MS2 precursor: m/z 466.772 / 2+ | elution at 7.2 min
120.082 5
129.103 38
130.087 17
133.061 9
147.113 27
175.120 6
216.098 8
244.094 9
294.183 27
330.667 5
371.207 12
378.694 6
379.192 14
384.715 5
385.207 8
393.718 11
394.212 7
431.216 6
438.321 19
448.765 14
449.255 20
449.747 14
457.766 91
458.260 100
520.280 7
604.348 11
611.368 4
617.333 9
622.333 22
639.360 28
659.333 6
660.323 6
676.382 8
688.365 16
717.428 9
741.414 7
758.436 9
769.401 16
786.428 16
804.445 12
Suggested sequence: QKRPEFK (prob. 98%)
Chemical formula: C42H69N13O11 | Bonds covered: 4 of 6 | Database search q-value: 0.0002 | Species: Methanococcus maripaludis | Measured neutral mass: 931.529 Da | Residues the ladder does not order: Q1-K2, P4-E5
Ions assigned: 458.260 is parent-NH3^2 | 457.766 is parent-H2O^2 | 129.103 is y1-H2O | 639.360 is b5 | 147.113 is y1 | 294.183 is y2 | 622.333 is b5-NH3 | 130.087 is y1-NH3 | 786.428 is b6 | 769.401 is b6-NH3 | 393.718 is b6^2 | 758.436 is a6 | 385.207 is b6-NH3^2 | 676.382 is y5 | 520.280 is y4 | 384.715 is b6-H2O^2 | 120.082 is imm. F | 611.368 is a5

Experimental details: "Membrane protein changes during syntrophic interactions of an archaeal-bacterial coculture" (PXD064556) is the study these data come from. Organisms in this study: Nitratidesulfovibrio vulgaris str. Hildenborough and Methanococcus maripaludis S2. Protease for the digest: trypsin. Measured on Orbitrap Exploris 480 (HCD).